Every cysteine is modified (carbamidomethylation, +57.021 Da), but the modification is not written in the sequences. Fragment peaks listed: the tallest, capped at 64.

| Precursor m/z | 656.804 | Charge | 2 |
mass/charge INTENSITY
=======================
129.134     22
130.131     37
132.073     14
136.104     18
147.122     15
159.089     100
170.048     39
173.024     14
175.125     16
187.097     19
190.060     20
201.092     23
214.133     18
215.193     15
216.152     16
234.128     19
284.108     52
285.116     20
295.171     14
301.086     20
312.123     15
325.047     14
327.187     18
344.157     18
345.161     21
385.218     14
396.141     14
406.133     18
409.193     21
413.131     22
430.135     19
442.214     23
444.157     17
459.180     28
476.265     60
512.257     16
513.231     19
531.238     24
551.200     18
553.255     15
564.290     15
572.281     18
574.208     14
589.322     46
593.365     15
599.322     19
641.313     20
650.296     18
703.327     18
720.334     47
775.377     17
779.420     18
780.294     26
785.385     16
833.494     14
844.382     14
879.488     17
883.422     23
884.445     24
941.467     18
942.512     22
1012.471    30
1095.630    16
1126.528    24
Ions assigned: y4 (476.265); y5 (589.322); y5^2+ (295.171); y7 (883.422); y7^2+ (442.214); y8 (1012.471); y9 (1126.528); y5-NH3 (572.281); y6-NH3 (703.327); b2-NH3 (284.108); b3-NH3 (413.131); immonium W (159.089); b2-NH3 13C (285.116)
What it could be:
* WNEYMLNQSK (99%)
Calculated mass: 1311.5918 Da
Intensity explained: 31%
Source protein: Methyltransferase type 11 (Tery_4388, Q10WJ7)
Position in protein: 55-64
Observed mass: 1311.593 Da
Residues the ladder does not order: Y4-M5, N7-K10

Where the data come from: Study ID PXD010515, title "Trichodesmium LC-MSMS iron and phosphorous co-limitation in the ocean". This one is from Trichodesmium erythraeum IMS101. Recorded for this sample: strain: IMS101. Proteolytic enzyme: trypsin. Mass spectrometer: Orbitrap Fusion.